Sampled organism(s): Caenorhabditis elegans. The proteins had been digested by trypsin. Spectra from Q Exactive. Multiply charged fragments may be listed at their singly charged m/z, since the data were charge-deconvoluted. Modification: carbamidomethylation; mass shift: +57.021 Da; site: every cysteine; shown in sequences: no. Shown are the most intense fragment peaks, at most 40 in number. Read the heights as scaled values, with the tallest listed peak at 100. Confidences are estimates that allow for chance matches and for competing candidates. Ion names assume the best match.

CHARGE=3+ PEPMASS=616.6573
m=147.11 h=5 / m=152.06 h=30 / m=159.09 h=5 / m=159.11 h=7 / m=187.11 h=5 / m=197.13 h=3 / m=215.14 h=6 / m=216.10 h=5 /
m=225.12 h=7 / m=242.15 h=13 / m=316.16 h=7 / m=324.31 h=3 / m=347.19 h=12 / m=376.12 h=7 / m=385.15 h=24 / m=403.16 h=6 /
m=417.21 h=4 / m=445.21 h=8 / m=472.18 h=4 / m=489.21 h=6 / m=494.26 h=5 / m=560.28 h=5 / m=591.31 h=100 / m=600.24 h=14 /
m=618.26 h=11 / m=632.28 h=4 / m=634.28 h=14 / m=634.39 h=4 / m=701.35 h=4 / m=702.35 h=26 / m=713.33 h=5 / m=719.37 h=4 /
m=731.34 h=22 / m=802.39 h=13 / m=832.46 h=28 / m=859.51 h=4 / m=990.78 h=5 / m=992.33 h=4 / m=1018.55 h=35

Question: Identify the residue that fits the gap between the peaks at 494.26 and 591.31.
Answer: Gap 97.05: proline (P), residue mass 97.05.

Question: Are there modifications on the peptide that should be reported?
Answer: The answer is no.

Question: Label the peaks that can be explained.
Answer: 591.31 y5 | 1018.55 y9 | 832.46 y7 | 702.35 y6-NH3 | 385.15 b3-H2O | 731.34 b6 | 600.24 b5-H2O | 242.15 QI internal | 347.19 y3 | 618.26 b5 | 445.21 PFAE internal | 225.12 b2-H2O | 316.16 PFA internal | 159.11 VS-CO internal | 403.16 b3 | 489.21 LCSQ internal | 215.14 a2 | 494.26 y4 | 216.10 SQ internal | 147.11 y1 | 187.11 VS internal | 713.33 b6-H2O | 701.35 y6-H2O | 719.37 y6 | 472.18 b4-H2O

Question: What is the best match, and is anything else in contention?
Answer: ELCSQIVSVIQPFAEK
Estimated probability: 99%
Not ruled out: n/a

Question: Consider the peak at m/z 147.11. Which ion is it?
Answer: It is y1 at m/z 147.11: the last residue (K), charge 1+.

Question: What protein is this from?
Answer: Probable ATP-dependent RNA helicase DDX55 homolog (ZK512.2, P34640), residues 91 to 106 (shared; other genes: 1).